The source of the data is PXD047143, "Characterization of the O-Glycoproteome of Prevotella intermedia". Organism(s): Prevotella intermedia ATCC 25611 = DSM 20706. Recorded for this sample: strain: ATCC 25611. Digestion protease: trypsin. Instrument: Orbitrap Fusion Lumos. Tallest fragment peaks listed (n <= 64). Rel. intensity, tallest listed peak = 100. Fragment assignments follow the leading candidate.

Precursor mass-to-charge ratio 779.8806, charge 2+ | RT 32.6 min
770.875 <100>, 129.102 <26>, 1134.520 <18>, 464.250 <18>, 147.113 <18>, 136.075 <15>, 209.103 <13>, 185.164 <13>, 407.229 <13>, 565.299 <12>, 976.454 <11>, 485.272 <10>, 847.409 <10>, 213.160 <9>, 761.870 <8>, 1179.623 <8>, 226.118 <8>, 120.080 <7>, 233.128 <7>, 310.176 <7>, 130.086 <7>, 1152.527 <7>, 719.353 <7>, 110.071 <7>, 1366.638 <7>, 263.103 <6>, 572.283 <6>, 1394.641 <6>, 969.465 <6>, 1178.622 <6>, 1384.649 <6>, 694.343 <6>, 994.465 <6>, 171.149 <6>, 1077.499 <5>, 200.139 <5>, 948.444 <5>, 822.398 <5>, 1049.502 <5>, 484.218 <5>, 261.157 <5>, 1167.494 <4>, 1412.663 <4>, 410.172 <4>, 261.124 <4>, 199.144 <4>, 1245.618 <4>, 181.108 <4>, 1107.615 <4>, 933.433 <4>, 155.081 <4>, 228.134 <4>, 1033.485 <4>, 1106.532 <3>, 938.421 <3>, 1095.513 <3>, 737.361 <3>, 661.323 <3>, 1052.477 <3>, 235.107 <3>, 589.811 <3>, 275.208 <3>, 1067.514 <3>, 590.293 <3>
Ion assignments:
- y1 +K, 147.113
- y2 +Y, 310.176
- y3 +P, 407.229
- y4 +G, 464.250
- y5 +T, 565.299
- y6 +E, 694.343
- y7 +Q, 822.398
- y8 +F, 969.465
- y10 +YL, 1245.618
- b4, 590.293
- b5 +F, 737.361
- b7 +QE, 994.465
- b8 +T, 1095.513
- b9 +G, 1152.527
- b11 +PY, 1412.663
- y1-H2O, 129.102
- y1-NH3, 130.086
- b4-H2O, 572.283
- b5-H2O, 719.353
- b6-H2O, 847.409
- b7-H2O, 976.454
- b8-H2O, 1077.499
- b9-H2O, 1134.520
- b11-H2O, 1394.641
- a8, 1067.514
- a11, 1384.649
- precursor-H2O++, 770.875
- internal GP, 155.081
- internal PY-CO, 233.128
- internal PY, 261.124
- imm. F, 120.080
- imm. Y, 136.075
Putative peptide: (+42.01)-RDYLFQETGPYK (moderate, 80%)
Observed mass: 1557.747 Da